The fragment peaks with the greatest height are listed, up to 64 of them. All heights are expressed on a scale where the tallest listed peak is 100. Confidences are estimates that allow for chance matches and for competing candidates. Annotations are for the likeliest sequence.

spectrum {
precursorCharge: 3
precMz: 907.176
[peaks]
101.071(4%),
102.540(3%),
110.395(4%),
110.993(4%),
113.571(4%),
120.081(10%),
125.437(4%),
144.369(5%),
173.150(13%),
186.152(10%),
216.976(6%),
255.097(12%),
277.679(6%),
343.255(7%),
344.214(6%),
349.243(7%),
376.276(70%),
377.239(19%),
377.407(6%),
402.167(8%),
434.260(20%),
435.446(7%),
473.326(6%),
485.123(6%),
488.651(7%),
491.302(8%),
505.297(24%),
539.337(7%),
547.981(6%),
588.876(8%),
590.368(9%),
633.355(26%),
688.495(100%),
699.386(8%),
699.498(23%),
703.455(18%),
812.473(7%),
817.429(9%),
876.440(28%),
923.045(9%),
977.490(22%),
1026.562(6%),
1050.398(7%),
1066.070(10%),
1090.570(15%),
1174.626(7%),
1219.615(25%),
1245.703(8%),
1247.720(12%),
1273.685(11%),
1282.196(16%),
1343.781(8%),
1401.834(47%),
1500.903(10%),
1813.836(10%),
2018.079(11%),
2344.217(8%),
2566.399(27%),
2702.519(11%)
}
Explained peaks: y1 +K[TMT6plex] at 376.276, y2 +D at 491.302, y3 +V at 590.368, y4 +L at 703.455, y8 at 1401.834, y9 +V at 1500.903, b1 +[TMT6plex]-F at 377.239, b2 +G at 434.260, b3 +A at 505.297, b4 +Q at 633.355, b6 +QD at 876.440, b7 +T at 977.490, b8 +I at 1090.570, b9 +E at 1219.615, a1 at 349.243, int PEK[TMT6plex]D at 699.386, int PEK[TMT6plex]DL at 812.473, imm Q at 101.071, imm F at 120.081
Interpretation: [TMT6plex]-FGAQQDTIEVPEK[TMT6plex]DLVDK[TMT6plex], 0.99
PTMs: a TMT 6/10/11-plex tag on the N-terminus, a TMT 6/10/11-plex tag on K13 and a TMT 6/10/11-plex tag on K18
Elemental formula: C113[13C]12H202N25[15N]3O38
Calculated monoisotopic mass: 2718.5048 Da
Backbone bonds with an ion: 13 of 17

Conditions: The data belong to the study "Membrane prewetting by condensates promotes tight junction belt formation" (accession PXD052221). Species sampled: Canis lupus familiaris. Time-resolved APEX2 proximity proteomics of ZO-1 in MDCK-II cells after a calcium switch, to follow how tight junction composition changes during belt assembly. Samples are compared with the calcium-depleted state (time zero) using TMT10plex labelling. Sample conditions: strain: MDCK-II. Protease used: trypsin. The mass spectrometer used for acquisition was Orbitrap Fusion Lumos.